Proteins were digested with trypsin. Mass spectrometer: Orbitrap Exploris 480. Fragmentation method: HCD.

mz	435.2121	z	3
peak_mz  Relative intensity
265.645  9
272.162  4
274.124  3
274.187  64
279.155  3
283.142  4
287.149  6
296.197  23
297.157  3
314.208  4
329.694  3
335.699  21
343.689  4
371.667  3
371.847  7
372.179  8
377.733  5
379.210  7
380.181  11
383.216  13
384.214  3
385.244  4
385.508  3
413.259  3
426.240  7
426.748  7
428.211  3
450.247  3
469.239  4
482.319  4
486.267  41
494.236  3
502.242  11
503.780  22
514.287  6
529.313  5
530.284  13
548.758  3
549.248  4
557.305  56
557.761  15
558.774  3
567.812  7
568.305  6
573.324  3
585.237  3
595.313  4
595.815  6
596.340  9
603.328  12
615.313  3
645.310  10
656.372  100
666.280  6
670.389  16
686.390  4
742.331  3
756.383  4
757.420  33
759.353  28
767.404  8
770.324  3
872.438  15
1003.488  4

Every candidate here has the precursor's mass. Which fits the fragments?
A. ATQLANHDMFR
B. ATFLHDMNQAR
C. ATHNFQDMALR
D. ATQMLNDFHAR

Answer D: ATQMLNDFHAR. Matched fragment ions of the b and y series: 2 for A, 0 for B, 0 for C and 9 for D.

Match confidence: 99%
Identified fragments: 265.645 [y4^2] | 283.142 [b3-H2O] | 371.667 [y6-NH3^2] | 380.181 [y6^2] | 383.216 [y3] | 428.211 [y7-NH3^2] | 502.242 [y8^2] | 530.284 [y4] | 557.761 [y9-NH3^2] | 645.310 [y5] | 742.331 [y6-NH3] | 759.353 [y6] | 872.438 [y7] | 1003.488 [y8]
Probably mixed in: LTVAPDVR [z=2] - 274.187 [y2] | 314.208 [b3] | 385.244 [b4] | 486.267 [y4] | 557.305 [y5] | 656.372 [y6] | 757.420 [y7]